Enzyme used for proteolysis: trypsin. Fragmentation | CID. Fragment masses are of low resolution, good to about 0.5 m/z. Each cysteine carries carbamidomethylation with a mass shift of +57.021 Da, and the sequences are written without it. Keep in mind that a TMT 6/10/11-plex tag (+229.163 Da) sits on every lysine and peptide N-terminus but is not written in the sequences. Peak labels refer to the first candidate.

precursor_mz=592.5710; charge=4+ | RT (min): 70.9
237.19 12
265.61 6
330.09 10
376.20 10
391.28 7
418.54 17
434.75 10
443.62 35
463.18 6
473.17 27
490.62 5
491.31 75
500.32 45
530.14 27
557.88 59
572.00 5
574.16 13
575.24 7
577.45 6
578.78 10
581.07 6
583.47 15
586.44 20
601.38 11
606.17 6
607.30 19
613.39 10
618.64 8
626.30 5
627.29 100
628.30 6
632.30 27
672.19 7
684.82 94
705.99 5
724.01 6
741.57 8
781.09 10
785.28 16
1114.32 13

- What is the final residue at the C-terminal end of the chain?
  Lysine, i.e. K.

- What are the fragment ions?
  376.20 (y(1)), 473.17 (y(2)), 237.19 (y(2)++), 530.14 (y(3)), 265.61 (y(3)++), 601.38 (y(4)), 578.78 (y(9)++), 627.29 (y(10)++), 684.82 (y(11)++), 741.57 (y(12)++), 672.19 (b(4)), 785.28 (b(5)), 443.62 (b(6)++), 500.32 (b(7)++), 1114.32 (b(8)), 557.88 (b(8)++), 606.17 (b(9)++)

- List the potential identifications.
  ELAEITLDPPPNCSAGPK - firm, 99%

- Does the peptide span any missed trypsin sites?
  No.

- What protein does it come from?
  Ubiquitin-conjugating enzyme E2 E2 (Ube2e2, Q91W82), residues 63 to 80 (shared; other genes: 1).

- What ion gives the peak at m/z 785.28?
  m/z 785.28 is labelled b(5), which refers to the first 5 residues (ELAEI), charge 1+.